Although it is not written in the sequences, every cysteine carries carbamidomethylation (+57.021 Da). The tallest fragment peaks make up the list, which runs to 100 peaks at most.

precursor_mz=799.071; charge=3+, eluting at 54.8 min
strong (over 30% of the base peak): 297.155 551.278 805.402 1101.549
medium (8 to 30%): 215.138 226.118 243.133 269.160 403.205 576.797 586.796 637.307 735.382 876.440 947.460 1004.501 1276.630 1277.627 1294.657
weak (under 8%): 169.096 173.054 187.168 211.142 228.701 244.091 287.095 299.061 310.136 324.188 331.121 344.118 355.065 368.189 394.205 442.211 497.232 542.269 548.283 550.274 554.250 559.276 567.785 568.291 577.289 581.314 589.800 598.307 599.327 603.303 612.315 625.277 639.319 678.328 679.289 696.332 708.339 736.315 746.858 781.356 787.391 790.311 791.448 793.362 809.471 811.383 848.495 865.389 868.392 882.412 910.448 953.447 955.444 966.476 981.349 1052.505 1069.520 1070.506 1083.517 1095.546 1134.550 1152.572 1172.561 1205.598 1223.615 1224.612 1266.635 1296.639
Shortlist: {"ELVKEPLGNDGAAPGAAPASGSTASK": "99%"}
Modifications: none | Elemental formula: C101H167N29O38 | Bonds covered: 13 of 25 | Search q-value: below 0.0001 | Order not fixed by the main ion series: E1-L2, V3-L7, G8-D10, G21-K26
Labelled peaks: 169.096 (int. AP), 173.054 (int. DG), 211.142 (int. PL), 215.138 (a2+), 226.118 (int. APG), 243.133 (b2+), 244.091 (int. DGA), 287.095 (int. GND), 297.155 (int. GAAP), 324.188 (b3-H2O+), 344.118 (int. GNDG), 394.205 (y9-H2O++), 403.205 (y9++), 497.232 (int. PLGND), 542.269 (y13-H2O++), 548.283 (b10++), 550.274 (y6+), 551.278 (y13++), 554.250 (int. PLGNDG), 567.785 (b11-H2O++), 568.291 (b11-NH3++), 576.797 (b11++), 586.796 (y14++), 603.303 (b12-H2O++), 612.315 (b12++), 637.307 (y7+), 639.319 (b13-NH3++), 708.339 (y8+), 787.391 (y9-H2O+), 805.402 (y9+), 809.471 (b7+), 848.495 (b8-H2O+), 876.440 (y10+), 947.460 (y11+), 1004.501 (y12+), 1101.549 (y13+), 1152.572 (b11+), 1205.598 (b12-H2O+), 1223.615 (b12+), 1224.612 (b12+ 13C), 1276.630 (b13-H2O+), 1277.627 (b13-NH3+), 1294.657 (b13+)

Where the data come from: Sample: Cricetulus griseus. Sample details: strain: CHO-K1 (monoclonal antibody producing); material: cells; medium: SFM-II; treatment: temperature shift to 31 °C. Protease for the digest: trypsin. Instrument: Orbitrap Eclipse, HCD.